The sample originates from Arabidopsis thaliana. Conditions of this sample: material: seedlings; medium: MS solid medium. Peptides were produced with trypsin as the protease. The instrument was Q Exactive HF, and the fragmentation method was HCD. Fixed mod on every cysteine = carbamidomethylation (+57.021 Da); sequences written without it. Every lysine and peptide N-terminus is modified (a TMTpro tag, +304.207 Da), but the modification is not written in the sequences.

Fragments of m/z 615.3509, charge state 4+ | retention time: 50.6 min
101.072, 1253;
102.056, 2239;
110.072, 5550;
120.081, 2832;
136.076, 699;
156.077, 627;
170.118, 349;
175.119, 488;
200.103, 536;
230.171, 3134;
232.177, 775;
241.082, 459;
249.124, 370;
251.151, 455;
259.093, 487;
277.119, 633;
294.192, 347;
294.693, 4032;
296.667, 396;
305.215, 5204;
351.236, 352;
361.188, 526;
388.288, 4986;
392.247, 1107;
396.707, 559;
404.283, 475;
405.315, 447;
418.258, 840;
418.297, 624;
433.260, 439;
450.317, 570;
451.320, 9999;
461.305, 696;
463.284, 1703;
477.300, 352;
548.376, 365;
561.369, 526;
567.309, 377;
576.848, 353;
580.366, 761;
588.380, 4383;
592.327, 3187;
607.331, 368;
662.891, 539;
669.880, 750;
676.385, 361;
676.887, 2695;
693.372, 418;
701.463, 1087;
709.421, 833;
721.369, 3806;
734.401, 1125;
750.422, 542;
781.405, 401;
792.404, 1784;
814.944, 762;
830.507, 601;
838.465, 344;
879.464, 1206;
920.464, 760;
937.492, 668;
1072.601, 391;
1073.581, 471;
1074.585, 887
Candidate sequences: {"SAEEAQKFEELHK": "99%"}
Chemical formula: C91[13C]21H179N21[15N]6O33
Theoretical neutral mass: 2457.3685 Da
Error: +2.4 ppm
Matched intensity: 71%
Backbone bonds with an ion: 12 of 12
Order taken from the database: none
Matched peaks:
101.072, 1253 [immonium Q];
102.056, 2239 [immonium E];
110.072, 5550 [immonium H];
120.081, 2832 [immonium F];
136.076, 699 [?];
156.077, 627 [?];
170.118, 349 [?];
175.119, 488 [?];
200.103, 536 [int. AQ];
230.171, 3134 [?];
232.177, 775 [?];
241.082, 459 [int. EE-H2O];
249.124, 370 [int. FE-CO];
251.151, 455 [int. LH];
259.093, 487 [int. EE];
277.119, 633 [int. FE];
294.192, 347 [?];
294.693, 4032 [y2++];
296.667, 396 [?];
305.215, 5204 [tag ion];
351.236, 352 [y3++];
361.188, 526 [?];
388.288, 4986 [?];
392.247, 1107 [b1+];
396.707, 559 [?];
404.283, 475 [?];
405.315, 447 [?];
418.258, 840 [?];
418.297, 624 [?];
433.260, 439 [?];
450.317, 570 [?];
451.320, 9999 [y1+];
461.305, 696 [?];
463.284, 1703 [b2+];
477.300, 352 [?];
548.376, 365 [?];
561.369, 526 [int. QK];
567.309, 377 [?];
576.848, 353 [?];
580.366, 761 [?];
588.380, 4383 [y2+];
592.327, 3187 [b3+];
607.331, 368 [?];
662.891, 539 [?];
669.880, 750 [?];
676.385, 361 [?];
676.887, 2695 [b7++];
693.372, 418 [a4+];
701.463, 1087 [y3+];
709.421, 833 [int. KFE];
721.369, 3806 [b4+];
734.401, 1125 [?];
750.422, 542 [b8++];
781.405, 401 [?];
792.404, 1784 [b5+];
814.944, 762 [b9++];
830.507, 601 [y4+];
838.465, 344 [int. KFEE];
879.464, 1206 [b10++];
920.464, 760 [b6+];
937.492, 668 [?];
1072.601, 391 [?];
1073.581, 471 [?];
1074.585, 887 [?]